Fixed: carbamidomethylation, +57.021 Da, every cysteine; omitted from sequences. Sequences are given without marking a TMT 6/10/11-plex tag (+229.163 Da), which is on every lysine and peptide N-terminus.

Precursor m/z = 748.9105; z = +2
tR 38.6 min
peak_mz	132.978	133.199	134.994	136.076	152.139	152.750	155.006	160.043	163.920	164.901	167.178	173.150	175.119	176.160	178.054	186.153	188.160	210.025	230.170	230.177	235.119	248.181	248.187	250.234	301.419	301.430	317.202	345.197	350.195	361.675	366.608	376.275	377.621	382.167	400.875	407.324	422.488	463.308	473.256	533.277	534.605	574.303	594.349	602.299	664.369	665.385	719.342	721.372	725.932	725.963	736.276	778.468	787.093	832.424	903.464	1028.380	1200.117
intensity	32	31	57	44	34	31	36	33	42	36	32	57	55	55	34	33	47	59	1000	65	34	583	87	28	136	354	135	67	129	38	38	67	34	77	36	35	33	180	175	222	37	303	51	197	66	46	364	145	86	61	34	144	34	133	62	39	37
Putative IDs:
* STDADLAMSK 0.99
Modified residues: only the fixed ones | Molecular formula: C57[13C]8H111N13[15N]2O22S | Error: +7.1 ppm | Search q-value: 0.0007 | Observed mass: 1495.806 Da | Order not fixed by the main ion series: T2-D3, A4-D5
Identified fragments: 376.275 y1 | 463.308 y2 | 594.349 y3 | 665.385 y4 | 778.468 y5 | 317.202 b1 | 533.277 b3 | 719.342 b5 | 832.424 b6 | 903.464 b7 | 230.170 cleaved tag

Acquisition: Species: Mus musculus. Digestion: trypsin. Instrument: Q Exactive HF (fragmentation by HCD).